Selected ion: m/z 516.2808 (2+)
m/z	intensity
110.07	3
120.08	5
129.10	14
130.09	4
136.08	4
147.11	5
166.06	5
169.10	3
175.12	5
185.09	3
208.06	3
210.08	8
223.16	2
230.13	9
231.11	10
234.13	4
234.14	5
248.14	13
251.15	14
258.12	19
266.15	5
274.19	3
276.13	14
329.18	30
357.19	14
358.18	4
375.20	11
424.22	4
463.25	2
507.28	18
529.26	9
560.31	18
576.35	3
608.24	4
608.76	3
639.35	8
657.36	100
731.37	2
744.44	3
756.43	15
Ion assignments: 147.11: y1, 234.14: y2, 463.25: y4, 560.31: y5, 657.36: y6, 329.18: y6++, 756.43: y7, 276.13: b2, 375.20: b3, 129.10: y1-H2O, 130.09: y1-NH3, 639.35: y6-H2O, 258.12: b2-H2O, 357.19: b3-H2O, 358.18: b3-NH3, 248.14: a2, 507.28: precursor-H2O++, 424.22: int. PPTQ, 120.08: Imm-F
Proposed sequence: QFVPPTQSK
Match confidence: 0.99
Lower-ranked matches: none close
Modifications: none | Chemical formula: C47H74N12O14 | Theoretical neutral mass: 1030.5447 Da | Error: +2.2 ppm | Bond coverage: 6 of 8 | From protein: YY1-associated factor 2 (YAF2, Q8IY57) | Species: Homo sapiens | Precursor neutral mass: 1030.547 Da | Residues the ladder does not order: Q1-F2, T6-Q7

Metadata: Species sampled: Homo sapiens. The peptide ions were fragmented by HCD.